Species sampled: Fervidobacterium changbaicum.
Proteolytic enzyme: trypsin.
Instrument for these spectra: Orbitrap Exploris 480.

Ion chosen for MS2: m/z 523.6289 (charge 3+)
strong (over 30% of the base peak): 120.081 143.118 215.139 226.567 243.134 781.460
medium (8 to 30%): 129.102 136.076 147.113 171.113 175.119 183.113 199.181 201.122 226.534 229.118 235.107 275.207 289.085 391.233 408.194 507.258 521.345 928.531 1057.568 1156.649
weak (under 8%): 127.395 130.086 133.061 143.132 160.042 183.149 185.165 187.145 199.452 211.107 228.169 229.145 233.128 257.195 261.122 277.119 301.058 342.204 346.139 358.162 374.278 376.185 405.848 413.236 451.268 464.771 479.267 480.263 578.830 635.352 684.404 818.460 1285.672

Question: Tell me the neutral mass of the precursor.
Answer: 1567.865 Da, obtained as 3 × (m/z − 1.00728).

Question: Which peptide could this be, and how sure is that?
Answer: AVIEVEFPYFVKK
How sure: 0.99

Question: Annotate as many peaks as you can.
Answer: 120.08 imm. F; 129.10 y1-H2O; 130.09 y1-NH3; 136.08 imm. Y; 143.12 a2; 147.11 y1; 171.11 b2; 201.12 int EV-CO; 211.11 int EV-H2O; 215.14 int IE-CO; 228.17 int VK; 229.12 int EV; 233.13 int PY-CO; 243.13 int IE; 257.20 y2-H2O; 261.12 int PY; 275.21 y2; 277.12 int EF; 342.20 int VIE; 358.16 int EVE; 374.28 y3; 376.19 int VEF; 391.23 y6++; 408.19 int FPY; 413.24 b4; 464.77 y7++; 507.26 int PYFV; 521.35 y4; 578.83 y9++; 635.35 int PYFVK; 684.40 y5; 781.46 y6; 928.53 y7; 1057.57 y8; 1156.65 y9; 1285.67 y10

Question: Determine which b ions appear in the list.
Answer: b2 and b4.

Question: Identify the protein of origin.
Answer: GTP cyclohydrolase FolE2 (folE2, A0ABX5QQ92), residues 95 to 107.

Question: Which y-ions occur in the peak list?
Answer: y1, y2, y3, y4, y5, y6, y7, y8, y9 and y10.